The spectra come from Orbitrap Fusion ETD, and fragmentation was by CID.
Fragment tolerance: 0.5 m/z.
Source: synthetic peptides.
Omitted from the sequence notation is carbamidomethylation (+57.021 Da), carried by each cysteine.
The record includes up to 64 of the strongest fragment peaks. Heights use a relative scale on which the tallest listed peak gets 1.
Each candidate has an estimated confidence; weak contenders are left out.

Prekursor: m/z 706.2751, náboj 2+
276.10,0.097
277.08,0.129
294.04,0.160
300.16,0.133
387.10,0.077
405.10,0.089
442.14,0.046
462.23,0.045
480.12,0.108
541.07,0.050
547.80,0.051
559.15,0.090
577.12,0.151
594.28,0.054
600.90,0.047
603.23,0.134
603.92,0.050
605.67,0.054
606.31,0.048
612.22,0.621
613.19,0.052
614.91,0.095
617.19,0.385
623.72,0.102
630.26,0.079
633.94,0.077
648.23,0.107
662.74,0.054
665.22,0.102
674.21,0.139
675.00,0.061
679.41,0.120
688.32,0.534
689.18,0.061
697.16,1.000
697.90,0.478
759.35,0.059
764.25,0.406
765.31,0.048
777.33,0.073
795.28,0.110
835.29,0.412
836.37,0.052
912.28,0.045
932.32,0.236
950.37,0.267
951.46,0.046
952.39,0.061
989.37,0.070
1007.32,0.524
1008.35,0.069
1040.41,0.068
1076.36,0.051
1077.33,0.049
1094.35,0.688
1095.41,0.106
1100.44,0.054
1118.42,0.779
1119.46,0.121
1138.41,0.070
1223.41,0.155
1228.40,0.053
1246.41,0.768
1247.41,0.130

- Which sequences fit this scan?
  STESGDAFHGEQM(+15.99)
Match confidence: 99%

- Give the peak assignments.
  y2 294.04
y4 480.12
y5 617.19
y6 764.25
y7 835.29
y8 950.37
y9 1007.32
y10 1094.35
y10²⁺ 547.80
y11 1223.41
y11²⁺ 612.22
y12²⁺ 662.74
b4 405.10
b5 462.23
b6 577.12
b7 648.23
b8 795.28
b9 932.32
b11 1118.42
b12 1246.41
b12²⁺ 623.72
y2-H2O 276.10
y2-NH3 277.08
y10-H2O 1076.36
y11-H2O²⁺ 603.23
b3-H2O 300.16
b4-H2O 387.10
b6-H2O 559.15
b7-H2O 630.26
b8-H2O 777.33
b11-H2O 1100.44
b12-H2O 1228.40
p-H2O²⁺ 697.16
y6 iso1 765.31
y7 iso1 836.37
y8 iso1 951.46
y9 iso1 1008.35
y10 iso1 1095.41
b11 iso1 1119.46
b12 iso1 1247.41

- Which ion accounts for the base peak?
  For m/z 697.16, the assignment is p-H2O²⁺: the whole peptide after loss of water.

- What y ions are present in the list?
  y2, y4, y5, y6, y7, y8, y9, y10, y11 and y12.

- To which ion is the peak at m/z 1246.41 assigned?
  m/z 1246.41 is due to b12, that is, the first 12 residues (STESGDAFHGEQ), charge 1+.

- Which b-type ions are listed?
  b4, b5, b6, b7, b8, b9, b11 and b12.